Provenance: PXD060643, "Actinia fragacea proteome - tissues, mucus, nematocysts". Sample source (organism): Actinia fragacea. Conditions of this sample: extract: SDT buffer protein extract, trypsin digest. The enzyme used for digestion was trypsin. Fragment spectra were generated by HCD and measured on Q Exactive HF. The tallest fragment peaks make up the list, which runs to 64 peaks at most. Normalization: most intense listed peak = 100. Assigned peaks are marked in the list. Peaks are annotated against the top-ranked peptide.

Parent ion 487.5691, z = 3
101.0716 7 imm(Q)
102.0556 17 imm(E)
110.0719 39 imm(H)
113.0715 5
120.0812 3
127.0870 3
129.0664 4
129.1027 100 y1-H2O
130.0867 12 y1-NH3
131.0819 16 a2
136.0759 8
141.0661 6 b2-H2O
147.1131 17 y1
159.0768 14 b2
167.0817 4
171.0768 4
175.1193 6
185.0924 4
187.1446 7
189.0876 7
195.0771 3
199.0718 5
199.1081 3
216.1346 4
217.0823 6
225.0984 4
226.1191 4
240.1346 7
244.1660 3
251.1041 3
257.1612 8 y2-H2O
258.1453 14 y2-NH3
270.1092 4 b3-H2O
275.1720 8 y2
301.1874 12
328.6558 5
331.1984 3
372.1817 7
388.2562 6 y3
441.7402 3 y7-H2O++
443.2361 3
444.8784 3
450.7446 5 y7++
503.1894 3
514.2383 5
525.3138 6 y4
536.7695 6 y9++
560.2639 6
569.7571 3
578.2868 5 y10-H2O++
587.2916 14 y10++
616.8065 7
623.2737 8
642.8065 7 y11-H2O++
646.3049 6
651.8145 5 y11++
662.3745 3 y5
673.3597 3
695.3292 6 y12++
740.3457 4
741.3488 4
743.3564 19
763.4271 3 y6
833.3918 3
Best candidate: ASETGDHTHHIQK, probability 0.99
Modifications: none
Molecular formula: C60H93N21O22
Mass error: +3.5 ppm
Explained intensity: 62%
Backbone bonds with an ion: 11 of 12
Protein match: Adenosylhomocysteinase (LOC116289498, A0A6P8H9S9)
Position in protein: 3-15
Order not fixed by the main ion series: G5-D6